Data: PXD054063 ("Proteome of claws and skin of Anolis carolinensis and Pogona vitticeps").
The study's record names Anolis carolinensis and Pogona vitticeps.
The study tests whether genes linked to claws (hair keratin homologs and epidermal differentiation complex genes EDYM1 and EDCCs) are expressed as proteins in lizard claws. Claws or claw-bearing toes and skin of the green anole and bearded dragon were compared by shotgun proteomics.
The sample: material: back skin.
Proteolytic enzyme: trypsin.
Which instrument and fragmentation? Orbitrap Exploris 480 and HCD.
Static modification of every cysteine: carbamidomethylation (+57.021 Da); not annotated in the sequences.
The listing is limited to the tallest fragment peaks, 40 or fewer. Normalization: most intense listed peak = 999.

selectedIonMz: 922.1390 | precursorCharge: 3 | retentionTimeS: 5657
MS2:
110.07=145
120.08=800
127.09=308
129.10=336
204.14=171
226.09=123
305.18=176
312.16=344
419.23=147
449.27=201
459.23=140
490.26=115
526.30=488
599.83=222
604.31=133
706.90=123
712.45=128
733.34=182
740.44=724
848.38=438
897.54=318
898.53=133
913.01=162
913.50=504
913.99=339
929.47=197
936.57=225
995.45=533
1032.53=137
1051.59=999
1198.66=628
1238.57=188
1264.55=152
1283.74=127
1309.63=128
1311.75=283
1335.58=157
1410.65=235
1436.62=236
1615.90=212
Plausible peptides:
1) NGVRISLPVDFITADK[+43.0058]FDENANTGK: good
Mods: carbamylation on K16; Formula: C120H190N34O41; Mass error: +4.5 ppm; Share of listed intensity explained: 70%; Protein's organism: Pogona vitticeps
Labelled peaks: 120.08 Imm-F; 129.10 y(1)-H2O; 204.14 y(2); 305.18 y(3); 312.16 int PVD; 419.23 y(4); 459.23 int PVDF; 490.26 y(5); 526.30 b(10)++; 599.83 b(11)++; 604.31 y(6); 706.90 b(13)++; 712.45 a(7); 733.34 y(7); 740.44 b(7); 848.38 y(8); 936.57 b(9); 995.45 y(9); 1051.59 b(10); 1198.66 b(11); 1264.55 y(11)-NH3; 1311.75 b(12); 1335.58 y(12)-NH3; 1436.62 y(13)-NH3